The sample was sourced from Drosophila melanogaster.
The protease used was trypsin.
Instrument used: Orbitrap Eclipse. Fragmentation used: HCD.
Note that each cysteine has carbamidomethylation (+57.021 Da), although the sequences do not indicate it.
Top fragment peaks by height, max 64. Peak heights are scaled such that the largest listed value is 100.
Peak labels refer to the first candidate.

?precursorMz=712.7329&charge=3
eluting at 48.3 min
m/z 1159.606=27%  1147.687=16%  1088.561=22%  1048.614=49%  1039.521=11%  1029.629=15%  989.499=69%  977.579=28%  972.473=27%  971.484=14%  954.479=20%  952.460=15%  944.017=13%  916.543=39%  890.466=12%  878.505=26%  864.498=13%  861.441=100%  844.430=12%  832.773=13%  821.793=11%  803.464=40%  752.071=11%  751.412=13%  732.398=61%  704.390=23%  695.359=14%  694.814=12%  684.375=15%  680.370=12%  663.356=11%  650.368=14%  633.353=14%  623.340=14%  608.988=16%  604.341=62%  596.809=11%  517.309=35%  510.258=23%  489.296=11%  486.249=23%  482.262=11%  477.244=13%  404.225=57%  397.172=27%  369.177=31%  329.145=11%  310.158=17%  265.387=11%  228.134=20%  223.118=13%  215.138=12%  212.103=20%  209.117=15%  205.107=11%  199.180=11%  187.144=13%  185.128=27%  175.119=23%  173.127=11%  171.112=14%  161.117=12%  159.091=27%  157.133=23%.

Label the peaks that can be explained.
175.119	y1
404.225	y4
517.309	y5
604.341	y6
732.398	y7
861.441	y8
989.499	y9
1088.561	y10
1159.606	y11
185.128	b2
878.505	b8
977.579	b9
489.296	b9++
1048.614	b10
1147.687	b11
971.484	y9-H2O
972.473	y9-NH3
486.249	y9-H2O++
157.133	a2
171.112	internal VA
187.144	internal LT-CO
215.138	internal LT
228.134	internal VQ

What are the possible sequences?
#1 ALLTKFGFVAVQEQSLGATR, near certain, 99%

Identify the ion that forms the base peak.
m/z 861.441 is assigned as y8, that is, the last 8 residues (EQSLGATR), charge 1+.

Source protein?
Fatty acid synthase (FASN1, B7Z001), residues 1408 to 1427; it is shared, with other genes numbering 1.

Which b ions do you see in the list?
b2, b8, b9, b10 and b11.

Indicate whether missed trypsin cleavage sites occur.
Cleavage did not occur after K5; the total is 1.